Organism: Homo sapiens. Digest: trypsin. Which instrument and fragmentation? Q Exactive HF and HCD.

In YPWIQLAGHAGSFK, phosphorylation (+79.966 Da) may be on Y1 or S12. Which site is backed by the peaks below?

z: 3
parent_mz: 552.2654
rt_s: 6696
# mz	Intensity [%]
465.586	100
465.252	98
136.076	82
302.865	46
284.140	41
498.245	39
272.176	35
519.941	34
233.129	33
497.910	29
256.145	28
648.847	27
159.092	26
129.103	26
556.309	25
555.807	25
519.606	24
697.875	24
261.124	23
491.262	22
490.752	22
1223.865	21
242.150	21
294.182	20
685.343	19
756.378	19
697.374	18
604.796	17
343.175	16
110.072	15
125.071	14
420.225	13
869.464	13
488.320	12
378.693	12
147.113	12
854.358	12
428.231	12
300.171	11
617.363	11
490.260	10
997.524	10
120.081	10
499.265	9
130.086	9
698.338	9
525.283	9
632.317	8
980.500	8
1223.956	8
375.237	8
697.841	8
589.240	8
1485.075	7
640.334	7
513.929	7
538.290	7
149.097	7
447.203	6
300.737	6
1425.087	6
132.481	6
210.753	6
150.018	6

Checked against b2 at 261.124, y11^2+ at 604.796 and y8 at 854.358: S12 fits, no fit for Y1. The location is S12: YPWIQLAGHAGS[Phospho]FK.

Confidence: 0.99
Peak identities: [(147.113, "y1"), (294.182, "y2"), (589.240, "y5"), (854.358, "y8"), (604.796, "y11^2+"), (697.841, "y12^2+"), (497.910, "y13^3+"), (261.124, "b2"), (447.203, "b3"), (129.103, "y1-H2O"), (130.086, "y1-NH3"), (420.225, "y4-H3PO4"), (491.262, "y5-H3PO4"), (685.343, "y7-H3PO4"), (343.175, "y7-H3PO4^2+"), (756.378, "y8-H3PO4"), (378.693, "y8-H3PO4^2+"), (869.464, "y9-H3PO4"), (997.524, "y10-H3PO4"), (499.265, "y10-H3PO4^2+"), (555.807, "y11-H3PO4^2+"), (648.847, "y12-H3PO4^2+"), (697.374, "y13-H3PO4^2+"), (632.317, "b12-H3PO4^2+"), (233.129, "a2"), (519.606, "p-H3PO4^3+"), (242.150, "IQ internal"), (256.145, "PW-CO internal"), (272.176, "WI-CO internal"), (284.140, "PW internal"), (300.171, "WI internal"), (428.231, "WIQ internal"), (525.283, "PWIQ internal"), (110.072, "Imm-H"), (120.081, "Imm-F"), (136.076, "Imm-Y"), (159.092, "Imm-W"), (498.245, "y13^3+ iso1"), (519.941, "p-H3PO4^3+ iso1"), (556.309, "y11-H3PO4^2+ iso1"), (697.875, "y13-H3PO4^2+ iso1"), (698.338, "y12^2+ iso1")]